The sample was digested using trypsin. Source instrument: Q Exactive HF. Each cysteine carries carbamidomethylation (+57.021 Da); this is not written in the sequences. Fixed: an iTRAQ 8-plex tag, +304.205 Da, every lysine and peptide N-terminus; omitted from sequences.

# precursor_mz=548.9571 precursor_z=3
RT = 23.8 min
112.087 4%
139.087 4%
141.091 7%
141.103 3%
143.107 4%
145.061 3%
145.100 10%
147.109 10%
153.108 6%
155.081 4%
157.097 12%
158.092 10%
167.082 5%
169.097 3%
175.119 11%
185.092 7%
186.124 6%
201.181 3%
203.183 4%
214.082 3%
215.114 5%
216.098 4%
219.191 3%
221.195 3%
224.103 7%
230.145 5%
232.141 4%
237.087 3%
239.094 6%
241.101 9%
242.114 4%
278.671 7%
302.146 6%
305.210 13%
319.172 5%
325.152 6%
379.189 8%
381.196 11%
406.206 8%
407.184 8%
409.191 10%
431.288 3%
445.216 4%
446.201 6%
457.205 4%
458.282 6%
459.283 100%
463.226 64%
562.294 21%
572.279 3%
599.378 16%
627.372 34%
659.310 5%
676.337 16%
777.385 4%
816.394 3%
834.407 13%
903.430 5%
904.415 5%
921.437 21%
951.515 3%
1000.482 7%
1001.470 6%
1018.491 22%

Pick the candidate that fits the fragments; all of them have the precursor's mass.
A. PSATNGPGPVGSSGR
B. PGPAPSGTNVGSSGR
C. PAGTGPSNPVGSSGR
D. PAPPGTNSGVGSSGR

B

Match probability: 0.99
Matched peaks:
* 112.087 = Imm-R-17
* 141.103 = int(PA-28)
* 145.061 = int(SG)
* 155.081 = int(GP)
* 157.097 = int(VG)
* 158.092 = y1-17
* 167.082 = int(PS-18)
* 169.097 = int(PA)
* 175.119 = y1
* 185.092 = int(PS)
* 215.114 = y2-17
* 216.098 = int(TN)
* 224.103 = int(PSG-18)
* 232.141 = y2
* 242.114 = int(PSG)
* 302.146 = y3-17
* 319.172 = y3
* 406.206 = y4
* 409.191 = y9-17^2
* 431.288 = a2
* 445.216 = y5-18
* 446.201 = y5-17
* 457.205 = int(PSGTN)
* 459.283 = b2
* 463.226 = y5
* 562.294 = y6
* 599.378 = a4
* 627.372 = b4
* 659.310 = y7-17
* 676.337 = y7
* 777.385 = y8
* 816.394 = y9-18
* 834.407 = y9
* 903.430 = y10-18
* 904.415 = y10-17
* 921.437 = y10
* 951.515 = b8-18
* 1000.482 = y11-18
* 1001.470 = y11-17
* 1018.491 = y11